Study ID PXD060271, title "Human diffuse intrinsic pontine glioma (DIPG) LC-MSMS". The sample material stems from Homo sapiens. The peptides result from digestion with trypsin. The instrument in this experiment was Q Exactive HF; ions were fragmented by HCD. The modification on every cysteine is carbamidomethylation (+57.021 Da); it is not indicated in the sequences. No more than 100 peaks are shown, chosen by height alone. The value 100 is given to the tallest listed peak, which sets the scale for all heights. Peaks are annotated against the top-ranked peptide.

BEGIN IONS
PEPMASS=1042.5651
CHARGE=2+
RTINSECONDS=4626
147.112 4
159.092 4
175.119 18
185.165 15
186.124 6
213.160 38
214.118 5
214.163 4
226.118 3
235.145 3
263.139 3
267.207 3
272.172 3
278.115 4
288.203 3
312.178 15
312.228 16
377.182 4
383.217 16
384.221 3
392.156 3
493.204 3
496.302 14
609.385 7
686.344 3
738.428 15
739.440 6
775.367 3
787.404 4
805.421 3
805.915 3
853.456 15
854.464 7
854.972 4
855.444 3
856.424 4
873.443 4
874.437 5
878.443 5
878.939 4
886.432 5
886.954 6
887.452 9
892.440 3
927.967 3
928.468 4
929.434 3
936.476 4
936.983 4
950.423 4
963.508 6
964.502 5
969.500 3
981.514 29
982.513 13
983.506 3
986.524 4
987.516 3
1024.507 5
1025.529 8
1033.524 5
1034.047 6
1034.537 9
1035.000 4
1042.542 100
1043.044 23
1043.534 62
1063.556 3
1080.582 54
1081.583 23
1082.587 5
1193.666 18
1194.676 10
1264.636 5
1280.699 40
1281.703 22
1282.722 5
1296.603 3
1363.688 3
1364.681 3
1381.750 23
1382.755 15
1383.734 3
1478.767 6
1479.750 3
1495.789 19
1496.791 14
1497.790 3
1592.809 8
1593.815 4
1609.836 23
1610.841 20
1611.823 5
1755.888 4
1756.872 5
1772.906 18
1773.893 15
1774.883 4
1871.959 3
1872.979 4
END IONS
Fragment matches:
y1 175.119
y2 312.178
y3 383.217
y4 496.302
y5 609.385
y6 738.428
y7 853.456
y8 981.514
y9 1080.582
y10 1193.666
y11 1280.699
y12 1381.750
y13 1495.789
y14 1609.836
y14^2 805.421
y15 1772.906
y15^2 886.954
y16 1871.959
b2 213.160
b3 312.228
y8-H2O 963.508
y9-NH3 1063.556
y13-NH3 1478.767
y14-NH3 1592.809
y15-NH3^2 878.443
y16-NH3^2 927.967
b7-NH3 787.404
b8-H2O 873.443
b8-NH3 874.437
b9-H2O 986.524
b9-NH3 987.516
a2 185.165
precursor-NH3^2 1034.047
int VY-CO 235.145
int VY 263.139
int YN 278.115
int VYN 377.182
int YNN 392.156
int YNNT 493.204
b2 M+1 214.163
y3 M+1 384.221
y7 M+1 854.464
y15-NH3^2 M+1 878.939
y15^2 M+1 887.452
y16-NH3^2 M+1 928.468
y8 M+1 982.513
y9 M+1 1081.583
y9 M+2 1082.587
y10 M+1 1194.676
y11 M+1 1281.703
y12 M+1 1382.755
y13 M+1 1496.791
y13 M+2 1497.790
y14-NH3 M+1 1593.815
y14 M+1 1610.841
Top candidate: VLVYNNTSIVQDEILAHR [very strong]
PTMs: none
Molecular formula: C92H150N26O29
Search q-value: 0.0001
Source protein: DNA-directed RNA polymerases I and III subunit RPAC1 (POLR1C, O15160)
Residues: 92-109
Taxon: Homo sapiens
Observed mass: 2083.116 Da